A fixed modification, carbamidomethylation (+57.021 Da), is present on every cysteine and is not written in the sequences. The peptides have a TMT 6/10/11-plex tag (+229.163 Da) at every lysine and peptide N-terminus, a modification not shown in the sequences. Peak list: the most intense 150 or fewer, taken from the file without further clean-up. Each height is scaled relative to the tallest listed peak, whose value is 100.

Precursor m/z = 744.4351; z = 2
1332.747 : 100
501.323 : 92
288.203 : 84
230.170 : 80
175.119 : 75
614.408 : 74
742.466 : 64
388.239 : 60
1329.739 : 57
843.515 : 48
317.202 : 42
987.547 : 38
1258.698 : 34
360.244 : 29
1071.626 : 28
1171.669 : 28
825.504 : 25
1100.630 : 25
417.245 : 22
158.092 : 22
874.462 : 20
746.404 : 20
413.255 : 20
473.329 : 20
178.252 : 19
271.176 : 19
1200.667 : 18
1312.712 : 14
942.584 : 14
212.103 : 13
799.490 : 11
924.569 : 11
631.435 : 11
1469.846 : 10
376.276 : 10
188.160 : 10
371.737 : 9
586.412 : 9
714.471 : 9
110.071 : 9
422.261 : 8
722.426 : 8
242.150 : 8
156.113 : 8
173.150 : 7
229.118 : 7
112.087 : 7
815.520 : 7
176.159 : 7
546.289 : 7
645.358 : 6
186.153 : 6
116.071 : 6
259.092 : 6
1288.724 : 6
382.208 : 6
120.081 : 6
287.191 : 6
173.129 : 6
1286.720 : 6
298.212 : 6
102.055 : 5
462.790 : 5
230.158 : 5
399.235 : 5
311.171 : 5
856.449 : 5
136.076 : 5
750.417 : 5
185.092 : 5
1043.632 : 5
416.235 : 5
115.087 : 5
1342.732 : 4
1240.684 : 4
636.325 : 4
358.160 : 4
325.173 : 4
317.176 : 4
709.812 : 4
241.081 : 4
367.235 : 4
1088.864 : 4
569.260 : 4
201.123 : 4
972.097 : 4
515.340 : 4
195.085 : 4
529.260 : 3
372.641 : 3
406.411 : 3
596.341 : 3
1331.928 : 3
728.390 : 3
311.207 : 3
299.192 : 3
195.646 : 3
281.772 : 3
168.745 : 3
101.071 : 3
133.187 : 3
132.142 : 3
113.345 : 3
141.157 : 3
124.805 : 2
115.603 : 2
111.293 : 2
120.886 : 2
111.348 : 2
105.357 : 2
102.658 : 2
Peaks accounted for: 175.119 is y1 | 288.203 is y2 | 417.245 is y3 | 546.289 is y4 | 645.358 is y5 | 746.404 is y6 | 874.462 is y7 | 987.547 is y8 | 1100.630 is y9 | 1171.669 is y10 | 317.202 is b1 | 388.239 is b2 | 501.323 is b3 | 614.408 is b4 | 742.466 is b5 | 843.515 is b6 | 942.584 is b7 | 1071.626 is b8 | 1200.667 is b9 | 158.092 is y1-NH3 | 271.176 is y2-NH3 | 399.235 is y3-H2O | 529.260 is y4-NH3 | 728.390 is y6-H2O | 856.449 is y7-H2O | 825.504 is b6-H2O | 924.569 is b7-H2O | 360.244 is a2 | 473.329 is a3 | 586.412 is a4 | 714.471 is a5 | 815.520 is a6 | 1043.632 is a8 | 173.129 is TV-CO internal | 201.123 is TV internal | 229.118 is VE internal | 241.081 is EE-H2O internal | 242.150 is LQ internal | 259.092 is EE internal | 298.212 is ALL internal | 358.160 is VEE internal | 101.071 is imm. Q | 102.055 is imm. E | 112.087 is imm. R-NH3 | 230.170 is cleaved tag
Proposed peptide: SALLQTVEELR
How sure: 99%
Modifications: only the fixed ones | Elemental formula: C62[13C]4H115N16[15N]O21 | Calculated mass: 1486.8558 Da | Explained intensity: 66% | Cleavages seen: 10 of 10 | Protein: TBC1 domain family member 1 (TBC1D1, Q86TI0) | Position in protein: 1137-1147 | Taxon: Homo sapiens | Neutral mass: 1486.856 Da

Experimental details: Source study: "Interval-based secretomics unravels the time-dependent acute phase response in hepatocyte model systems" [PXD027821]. The sample was obtained from Homo sapiens. Sample conditions: material: secretome (cell culture supernatant). Digestion protease: trypsin. Spectrometer: Q Exactive.